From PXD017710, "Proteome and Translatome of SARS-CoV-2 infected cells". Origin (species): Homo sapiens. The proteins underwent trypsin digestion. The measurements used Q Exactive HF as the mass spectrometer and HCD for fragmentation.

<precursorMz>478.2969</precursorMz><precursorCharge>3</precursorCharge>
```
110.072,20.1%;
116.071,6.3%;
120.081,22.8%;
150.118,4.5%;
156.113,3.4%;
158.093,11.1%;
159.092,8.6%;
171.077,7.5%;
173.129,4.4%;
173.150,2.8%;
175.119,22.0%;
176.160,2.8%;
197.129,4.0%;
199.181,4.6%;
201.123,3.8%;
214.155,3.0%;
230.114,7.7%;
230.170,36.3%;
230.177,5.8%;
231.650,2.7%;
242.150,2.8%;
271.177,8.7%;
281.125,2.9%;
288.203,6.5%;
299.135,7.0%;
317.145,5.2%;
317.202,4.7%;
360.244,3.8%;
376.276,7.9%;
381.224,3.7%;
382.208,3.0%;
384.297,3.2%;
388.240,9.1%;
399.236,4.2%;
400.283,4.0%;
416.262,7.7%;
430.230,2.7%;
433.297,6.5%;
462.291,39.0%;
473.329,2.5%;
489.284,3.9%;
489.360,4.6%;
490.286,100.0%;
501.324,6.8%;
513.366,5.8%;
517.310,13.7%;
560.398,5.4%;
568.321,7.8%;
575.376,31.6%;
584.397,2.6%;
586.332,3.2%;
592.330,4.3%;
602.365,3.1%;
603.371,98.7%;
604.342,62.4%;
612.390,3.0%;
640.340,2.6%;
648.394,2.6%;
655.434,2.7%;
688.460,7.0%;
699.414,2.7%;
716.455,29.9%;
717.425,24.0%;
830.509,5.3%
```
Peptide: (+229.16)-PYLLISTQIR
Estimated confidence: confident, 99%
Other contenders: -
Calculated monoisotopic mass: 1431.8652 Da
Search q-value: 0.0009
Source protein: GTP cyclohydrolase 1 feedback regulatory protein (GCHFR, P30047)
Location: 2-11
Organism: Homo sapiens
Precursor neutral mass: 1431.869 Da
Residues the ladder does not order: P1-Y2
Matched peaks:
- 158.093: y(1)-NH3
- 173.129: IS-CO internal
- 175.119: y(1)
- 201.123: IS internal
- 214.155: QI-CO internal
- 230.114: TQ internal
- 230.170: intact tag
- 242.150: QI internal
- 271.177: y(2)-NH3
- 288.203: y(2)
- 299.135: STQ-H2O internal
- 317.145: STQ internal
- 399.236: y(3)-NH3
- 416.262: y(3)
- 430.230: ISTQ internal
- 462.291: a(2)
- 490.286: b(2)
- 517.310: y(4)
- 575.376: a(3)
- 586.332: y(5)-H2O
- 603.371: b(3)
- 604.342: y(5)
- 688.460: a(4)
- 699.414: y(6)-H2O
- 716.455: b(4)
- 717.425: y(6)
- 830.509: y(7)